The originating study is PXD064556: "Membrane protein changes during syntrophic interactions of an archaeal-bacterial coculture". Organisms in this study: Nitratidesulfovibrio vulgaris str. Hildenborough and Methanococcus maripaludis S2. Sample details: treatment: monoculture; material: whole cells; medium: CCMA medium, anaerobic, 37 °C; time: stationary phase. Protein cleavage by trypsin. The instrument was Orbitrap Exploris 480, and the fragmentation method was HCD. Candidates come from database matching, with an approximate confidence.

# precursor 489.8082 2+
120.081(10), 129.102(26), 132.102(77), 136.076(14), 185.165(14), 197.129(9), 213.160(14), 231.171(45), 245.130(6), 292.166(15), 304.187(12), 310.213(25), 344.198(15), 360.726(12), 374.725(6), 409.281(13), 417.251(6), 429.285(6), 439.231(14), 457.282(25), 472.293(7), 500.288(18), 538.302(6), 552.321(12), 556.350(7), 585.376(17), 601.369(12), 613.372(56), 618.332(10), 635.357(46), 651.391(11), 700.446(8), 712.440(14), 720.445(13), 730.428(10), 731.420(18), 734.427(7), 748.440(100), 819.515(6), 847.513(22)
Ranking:
* YKFPVLVI | high, 98%
Mods: none
Monoisotopic mass: 977.5950 Da
Precursor error: +7.0 ppm
Protein: Glutamate synthase large subunit archaeal subunit 3 (MMP0082, Q6M136)
Organism: Methanococcus maripaludis
Measured neutral mass: 977.602 Da
Termini: one end was not made by the enzyme
Stretches of unproven order: Y1-K2, P4-V5
Ion assignments:
120.081(10) [F immonium], 129.102(26) [?], 132.102(77) [y(1)], 136.076(14) [Y immonium], 185.165(14) [?], 197.129(9) [internal PV], 213.160(14) [y(2)-H2O], 231.171(45) [y(2)], 245.130(6) [internal FP], 292.166(15) [b(2)], 304.187(12) [?], 310.213(25) [internal PVL], 344.198(15) [internal FPV], 360.726(12) [?], 374.725(6) [b(6)++], 409.281(13) [internal PVLV], 417.251(6) [?], 429.285(6) [?], 439.231(14) [b(3)], 457.282(25) [internal FPVL], 472.293(7) [internal KFPV], 500.288(18) [?], 538.302(6) [?], 552.321(12) [?], 556.350(7) [?], 585.376(17) [?], 601.369(12) [?], 613.372(56) [?], 618.332(10) [b(5)-NH3], 635.357(46) [b(5)], 651.391(11) [?], 700.446(8) [?], 712.440(14) [?], 720.445(13) [a(6)], 730.428(10) [b(6)-H2O], 731.420(18) [b(6)-NH3], 734.427(7) [?], 748.440(100) [b(6)], 819.515(6) [a(7)], 847.513(22) [b(7)]